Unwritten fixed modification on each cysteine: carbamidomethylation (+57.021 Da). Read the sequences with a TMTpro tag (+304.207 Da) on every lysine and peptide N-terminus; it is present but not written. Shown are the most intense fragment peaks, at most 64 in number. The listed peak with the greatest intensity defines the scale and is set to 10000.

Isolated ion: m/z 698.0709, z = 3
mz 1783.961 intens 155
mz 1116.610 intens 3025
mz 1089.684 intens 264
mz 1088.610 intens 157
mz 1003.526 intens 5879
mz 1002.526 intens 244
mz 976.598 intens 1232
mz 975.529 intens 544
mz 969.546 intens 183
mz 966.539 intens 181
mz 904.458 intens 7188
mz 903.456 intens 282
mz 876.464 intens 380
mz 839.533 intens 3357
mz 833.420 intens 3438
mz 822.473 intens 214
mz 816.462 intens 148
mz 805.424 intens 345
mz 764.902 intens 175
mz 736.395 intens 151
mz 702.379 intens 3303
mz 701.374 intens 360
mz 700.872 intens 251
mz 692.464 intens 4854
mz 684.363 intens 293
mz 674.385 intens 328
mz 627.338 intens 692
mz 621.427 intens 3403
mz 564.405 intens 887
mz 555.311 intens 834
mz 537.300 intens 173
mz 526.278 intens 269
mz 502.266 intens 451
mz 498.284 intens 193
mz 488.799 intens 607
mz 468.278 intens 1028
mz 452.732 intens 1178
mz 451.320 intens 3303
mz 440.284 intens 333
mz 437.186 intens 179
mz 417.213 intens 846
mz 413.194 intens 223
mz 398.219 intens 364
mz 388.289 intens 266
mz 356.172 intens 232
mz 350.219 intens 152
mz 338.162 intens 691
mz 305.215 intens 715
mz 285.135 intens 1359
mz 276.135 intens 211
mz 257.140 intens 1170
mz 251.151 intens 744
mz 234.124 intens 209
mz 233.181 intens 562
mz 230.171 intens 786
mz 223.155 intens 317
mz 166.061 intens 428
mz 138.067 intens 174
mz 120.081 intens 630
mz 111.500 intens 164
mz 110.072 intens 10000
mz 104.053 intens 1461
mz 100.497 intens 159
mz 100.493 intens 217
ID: YSFMAVIHFAGLK (confidence 0.99)
Modifications: only the fixed ones | Mass error: +3.5 ppm | Intensity explained: 89% | Backbone bonds with an ion: 12 of 12 | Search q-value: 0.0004 | Source protein: UDP-glucose 4-epimerase (GALE, Q14376) | Residues: 80-92 | Taxon: Homo sapiens | Measured neutral mass: 2091.191 Da | Residues whose order the peaks leave open: none
Interpreted peaks: 104.053: imm M | 110.072: imm H | 120.081: imm F | 223.155: internal IH-CO | 251.151: internal IH | 257.140: internal HF-CO | 276.135: internal FAG | 285.135: internal HF | 305.215: whole tag | 350.219: internal VIH | 356.172: internal HFA | 398.219: internal IHF | 413.194: internal HFAG | 437.186: internal SFMA | 440.284: a1 | 451.320: y1 | 468.278: b1 | 488.799: y6++ | 537.300: b2-H2O | 555.311: b2 | 564.405: y2 | 621.427: y3 | 627.338: b8++ | 674.385: a3 | 684.363: b3-H2O | 692.464: y4 | 700.872: b9++ | 701.374: b9++ M+1 | 702.379: b3 | 736.395: b10++ | 764.902: b11++ | 805.424: a4 | 833.420: b4 | 839.533: y5 | 876.464: a5 | 904.458: b5 | 975.529: a6 | 976.598: y6 | 1003.526: b6 | 1088.610: a7 | 1089.684: y7 | 1116.610: b7

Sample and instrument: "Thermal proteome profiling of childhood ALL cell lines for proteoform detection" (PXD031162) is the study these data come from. organism=Homo sapiens. Sample conditions: material: cells; health: childhood B cell precursor acute lymphoblastic leukemia; extract: soluble protein after heat treatment; fraction: 56. For digestion, trypsin was used. The instrument was Q Exactive HF, and the fragmentation method was HCD.